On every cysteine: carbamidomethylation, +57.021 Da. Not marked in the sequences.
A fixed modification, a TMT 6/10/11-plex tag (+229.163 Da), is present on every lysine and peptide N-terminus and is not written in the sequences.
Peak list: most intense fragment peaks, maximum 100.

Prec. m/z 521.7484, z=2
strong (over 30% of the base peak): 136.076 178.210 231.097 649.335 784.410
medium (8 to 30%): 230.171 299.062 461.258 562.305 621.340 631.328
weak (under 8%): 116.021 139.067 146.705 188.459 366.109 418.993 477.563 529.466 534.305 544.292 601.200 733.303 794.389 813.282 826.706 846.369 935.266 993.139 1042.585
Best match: SSGTSYPD
Confidence in the match: 98%
Elemental formula: C41[13C]4H68N9[15N]O18; Monoisotopic mass: 1041.4818 Da; Precursor error: +0.5 ppm; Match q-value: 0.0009; Cleavage: one end was not made by the enzyme
What each peak is: 231.097 y2; 649.335 b5; 136.076 imm. Y; 562.305 b4; 631.328 b5-H2O; 621.340 a5; 230.171 intact tag; 461.258 b3; 534.305 a4; 544.292 b4-H2O; 794.389 b6-H2O

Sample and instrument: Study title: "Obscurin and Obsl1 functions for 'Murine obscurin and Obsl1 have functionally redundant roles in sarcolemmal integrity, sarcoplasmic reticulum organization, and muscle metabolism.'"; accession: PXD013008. The sample originates from Mus musculus. The sample: run type: fraction series; material: soleus muscle. The protein sample was treated with trypsin for digestion. Acquisition: HCD on LTQ Orbitrap Elite.